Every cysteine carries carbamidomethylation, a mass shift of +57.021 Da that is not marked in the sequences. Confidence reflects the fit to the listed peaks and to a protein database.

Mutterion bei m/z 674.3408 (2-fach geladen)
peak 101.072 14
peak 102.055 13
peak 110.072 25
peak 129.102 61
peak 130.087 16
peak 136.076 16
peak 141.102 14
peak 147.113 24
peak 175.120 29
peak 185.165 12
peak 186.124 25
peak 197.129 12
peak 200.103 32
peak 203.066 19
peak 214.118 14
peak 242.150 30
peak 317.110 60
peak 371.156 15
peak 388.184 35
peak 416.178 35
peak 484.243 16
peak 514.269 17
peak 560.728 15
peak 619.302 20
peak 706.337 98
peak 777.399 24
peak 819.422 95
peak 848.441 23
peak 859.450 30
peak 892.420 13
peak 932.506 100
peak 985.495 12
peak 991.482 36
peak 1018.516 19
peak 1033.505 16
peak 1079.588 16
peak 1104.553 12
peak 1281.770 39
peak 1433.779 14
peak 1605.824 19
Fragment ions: y1 at 147.113, y6 at 619.302, y7 at 706.337, y8 at 819.422, y9 at 932.506, b2 at 203.066, b3 at 317.110, b4 at 416.178, y1-H2O at 129.102, y1-NH3 at 130.087, a4 at 388.184, NV-CO internal at 186.124, NV internal at 214.118, imm(Q) at 101.072, imm(E) at 102.055
Call: SDNVLISSQGEAK
ID confidence: almost certain, 99%
Could also be: none in contention
Chemical formula: C55H94N16O23
Share of listed intensity explained: 55%
Backbone bonds with an ion: 7 of 12
From protein: Protein kinase, putative (Tb07.15M23.380, Q57Y61)
Position in protein: 744-756
Species: Trypanosoma brucei
Neutral mass: 1346.667 Da
Stretches of unproven order: S1-D2, S8-A12

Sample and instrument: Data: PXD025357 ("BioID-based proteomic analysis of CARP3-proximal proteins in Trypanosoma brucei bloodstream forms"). The sample originates from Trypanosoma brucei. Experimental condition: material: cells; time: bloodstream form. Digestion: trypsin. The instrument in this experiment was Q Exactive. The software merged each recognised isotope cluster into one peak at charge 1.